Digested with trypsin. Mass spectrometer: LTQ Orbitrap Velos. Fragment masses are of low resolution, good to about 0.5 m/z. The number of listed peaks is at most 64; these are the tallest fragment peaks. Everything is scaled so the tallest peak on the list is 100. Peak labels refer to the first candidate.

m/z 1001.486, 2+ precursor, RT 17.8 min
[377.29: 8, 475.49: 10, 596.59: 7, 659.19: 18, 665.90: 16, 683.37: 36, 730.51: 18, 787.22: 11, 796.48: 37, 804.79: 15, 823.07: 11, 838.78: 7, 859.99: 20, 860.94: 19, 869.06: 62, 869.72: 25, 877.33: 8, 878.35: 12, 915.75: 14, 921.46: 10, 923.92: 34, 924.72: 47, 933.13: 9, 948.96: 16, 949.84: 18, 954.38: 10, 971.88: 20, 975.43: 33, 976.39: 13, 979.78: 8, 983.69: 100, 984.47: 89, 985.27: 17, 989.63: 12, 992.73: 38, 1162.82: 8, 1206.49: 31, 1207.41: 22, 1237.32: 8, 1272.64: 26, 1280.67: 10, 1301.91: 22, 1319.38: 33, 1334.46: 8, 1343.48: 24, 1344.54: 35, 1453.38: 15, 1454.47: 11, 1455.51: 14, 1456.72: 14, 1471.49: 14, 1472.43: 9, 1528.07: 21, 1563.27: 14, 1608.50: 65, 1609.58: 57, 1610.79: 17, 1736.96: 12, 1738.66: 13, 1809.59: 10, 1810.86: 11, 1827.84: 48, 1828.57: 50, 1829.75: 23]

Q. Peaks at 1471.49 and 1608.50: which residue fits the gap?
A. The residue mass of histidine (H) is 137.06, which matches the gap of 137.01.

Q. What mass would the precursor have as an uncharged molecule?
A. The value is 2000.957 Da, the product of (m/z − 1.00728) and 2.

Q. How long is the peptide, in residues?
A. Number of residues: 17.

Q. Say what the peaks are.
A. 683.37 (y6), 796.48 (y7 +L), 1272.64 (y11), 1343.48 (y12 +A), 1471.49 (y13 +Q), 1608.50 (y14 +H), 804.79 (y14^2), 1736.96 (y15 +K), 869.06 (y15^2), 933.13 (y16^2 +Q), 659.19 (b5), 730.51 (b6 +A), 877.33 (b7 +F), 1206.49 (b10 +EAE), 1827.84 (b16), 377.29 (b3-NH3), 1810.86 (b16-NH3), 992.73 (precursor-H2O^2), 1207.41 (b10 iso1), 1472.43 (y13 iso1), 1609.58 (y14 iso1)

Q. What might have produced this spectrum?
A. HQKHQAFEAELHANADR 99%

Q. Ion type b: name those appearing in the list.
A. b5, b6, b7, b10 and b16.

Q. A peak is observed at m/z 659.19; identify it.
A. The ion at m/z 659.19 is b5, corresponding to the first 5 residues (HQKHQ), charge 1+.